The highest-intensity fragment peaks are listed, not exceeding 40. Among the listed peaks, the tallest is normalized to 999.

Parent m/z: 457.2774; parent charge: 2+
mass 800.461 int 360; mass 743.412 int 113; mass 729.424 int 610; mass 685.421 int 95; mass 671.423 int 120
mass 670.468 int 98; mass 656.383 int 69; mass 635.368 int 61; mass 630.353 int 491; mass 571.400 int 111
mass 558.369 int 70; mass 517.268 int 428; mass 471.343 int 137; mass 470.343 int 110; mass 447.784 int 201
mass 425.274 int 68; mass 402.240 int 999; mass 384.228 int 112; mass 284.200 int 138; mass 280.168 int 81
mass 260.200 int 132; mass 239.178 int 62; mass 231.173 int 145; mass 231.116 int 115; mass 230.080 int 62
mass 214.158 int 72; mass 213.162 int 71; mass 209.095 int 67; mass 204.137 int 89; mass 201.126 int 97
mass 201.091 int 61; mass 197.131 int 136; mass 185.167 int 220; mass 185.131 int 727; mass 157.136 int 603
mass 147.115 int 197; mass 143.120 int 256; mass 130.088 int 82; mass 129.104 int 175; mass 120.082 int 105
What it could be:
1) LAVIDPTGK: 0.99
Modified residues: none
Theoretical neutral mass: 912.5280 Da
Precursor error: +13.4 ppm
Intensity explained: 67%
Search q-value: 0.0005
Neutral mass: 912.540 Da
Order not shown by the fragments: P6-T7
Peaks accounted for:
ion	m/z
y4	402.240
b2	185.131
y7	729.424
a2	157.136
y6	630.353
y5	517.268
y8	800.461
internal VI-CO	185.167
y1	147.115
y1-H2O	129.104
b3	284.200
y4-H2O	384.228
y2	204.137
y1-NH3	130.088
internal VI	213.162

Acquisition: The sample: material: bacterial cells; medium: meat simulation medium; time: exponential growth phase. The digesting enzyme was trypsin. MS instrument: Q Exactive HF-X | fragmentation: HCD.